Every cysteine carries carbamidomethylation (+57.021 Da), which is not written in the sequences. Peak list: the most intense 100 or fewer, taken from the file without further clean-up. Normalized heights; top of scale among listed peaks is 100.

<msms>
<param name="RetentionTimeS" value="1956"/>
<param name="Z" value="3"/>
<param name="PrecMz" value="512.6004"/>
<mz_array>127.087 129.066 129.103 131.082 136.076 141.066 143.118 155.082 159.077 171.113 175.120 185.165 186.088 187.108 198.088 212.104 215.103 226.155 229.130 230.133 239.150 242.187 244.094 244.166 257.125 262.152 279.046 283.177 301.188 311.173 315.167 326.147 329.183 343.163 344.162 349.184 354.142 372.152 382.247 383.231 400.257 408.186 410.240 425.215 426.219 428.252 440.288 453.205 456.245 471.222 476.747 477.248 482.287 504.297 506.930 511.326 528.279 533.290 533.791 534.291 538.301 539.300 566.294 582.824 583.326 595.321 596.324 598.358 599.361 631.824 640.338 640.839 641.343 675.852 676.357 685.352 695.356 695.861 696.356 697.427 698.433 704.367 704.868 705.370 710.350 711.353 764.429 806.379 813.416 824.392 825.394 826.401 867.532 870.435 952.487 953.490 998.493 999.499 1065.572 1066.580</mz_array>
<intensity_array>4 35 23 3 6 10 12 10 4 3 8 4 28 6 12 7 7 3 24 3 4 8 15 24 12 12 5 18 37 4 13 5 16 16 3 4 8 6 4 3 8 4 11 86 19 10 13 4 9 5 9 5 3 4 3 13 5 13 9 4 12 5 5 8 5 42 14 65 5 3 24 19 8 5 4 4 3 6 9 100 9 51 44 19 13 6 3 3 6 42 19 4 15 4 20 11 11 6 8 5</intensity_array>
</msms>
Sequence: GAGADVIKNDGIYSR, 99%
Bonds covered: 13 of 14; Protein match: Calcium-activated chloride channel regulator 2 (CLCA2, Q9UQC9); Organism: Homo sapiens
Assigned peaks: b2+ at 129.066, Y immonium at 136.076, int(GI-CO) at 143.118, int(GI) at 171.113, y1+ at 175.120, b3+ at 186.088, int(DV-CO) at 187.108, int(DV) at 215.103, a4+ at 229.130, a4+ 13C at 230.133, int(IK) at 242.187, int(GAD) at 244.094, b4+ at 257.125, y2+ at 262.152, int(GADV) at 343.163, int(GADV) 13C at 344.162, b5-H2O+ at 354.142, b5+ at 372.152, y3-NH3+ at 408.186, y3+ at 425.215, y3+ 13C at 426.219, b6+ at 471.222, y8++ at 476.747, y8++ 13C at 477.248, precursor-NH3+++ at 506.930, y9++ at 533.290, y9++ 13C at 533.791, y9++ 13C2 at 534.291, y4+ at 538.301, y4+ 13C at 539.300, b7-H2O+ at 566.294, y10++ at 582.824, y10++ 13C at 583.326, y5+ at 595.321, y5+ 13C at 596.324, y11-NH3++ at 631.824, y11++ at 640.338, y11++ 13C at 640.839, y11++ 13C2 at 641.343, y12++ at 675.852, y12++ 13C at 676.357, y13-H2O++ at 695.356, y13-NH3++ at 695.861, y13-NH3++ 13C at 696.356, y13++ at 704.367, y13++ 13C at 704.868, y13++ 13C2 at 705.370, y6+ at 710.350, y6+ 13C at 711.353, y7-H2O+ at 806.379, y7+ at 824.392, y7+ 13C at 825.394, y7+ 13C2 at 826.401, y8+ at 952.487, y8+ 13C at 953.490, b11+ at 998.493, b11+ 13C at 999.499, y9+ at 1065.572, y9+ 13C at 1066.580

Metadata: Organism: Homo sapiens. The spectra were recorded with HCD fragmentation.